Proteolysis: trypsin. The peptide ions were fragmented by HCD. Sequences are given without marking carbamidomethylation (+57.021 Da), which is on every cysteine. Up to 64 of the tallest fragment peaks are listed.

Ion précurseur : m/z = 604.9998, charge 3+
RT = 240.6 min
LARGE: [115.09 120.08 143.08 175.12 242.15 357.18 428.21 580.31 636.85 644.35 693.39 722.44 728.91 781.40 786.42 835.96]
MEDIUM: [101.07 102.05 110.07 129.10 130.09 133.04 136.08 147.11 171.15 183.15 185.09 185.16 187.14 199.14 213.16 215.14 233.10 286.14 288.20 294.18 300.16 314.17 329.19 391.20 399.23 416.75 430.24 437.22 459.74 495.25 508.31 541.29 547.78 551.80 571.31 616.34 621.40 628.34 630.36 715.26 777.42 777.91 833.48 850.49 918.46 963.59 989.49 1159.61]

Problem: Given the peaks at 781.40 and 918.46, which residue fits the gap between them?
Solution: The step is 137.06; histidine (H) has residue mass 137.06 and matches it.

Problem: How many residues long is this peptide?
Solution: A total of 17 residues.

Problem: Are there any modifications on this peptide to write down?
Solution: Yes - carbamylation on the N-terminus.

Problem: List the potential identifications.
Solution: (carb)-VVDAILGLAHHGNGQLR
Match probability: 0.99

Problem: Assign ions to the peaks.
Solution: imm Q (101.07), imm H (110.07), a1 (115.09), b1 (143.08), y1 (175.12), b2 (242.15), internal-VDA (286.14), y2 (288.20), internal-DAI (300.16), b3 (357.18), y7^2 (391.20), internal-VDAI (399.23), b4 (428.21), y8^2 (459.74), y9^2 (495.25), b5 (541.29), y10^2 (551.80), y11^2 (580.31), y12^2 (636.85), y6 (644.35), y13^2 (693.39), y14^2 (728.91), y15-H2O^2 (777.42), y15-NH3^2 (777.91), y7 (781.40), y15^2 (786.42), y16^2 (835.96), y8 (918.46), y11 (1159.61)

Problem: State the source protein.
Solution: Probable cysteine--tRNA ligase, mitochondrial (CARS2, Q9HA77), residues 419 to 435.

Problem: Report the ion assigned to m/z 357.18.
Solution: Ion b3 is the peak at m/z 357.18: the first 3 residues (VVD), charge 1+.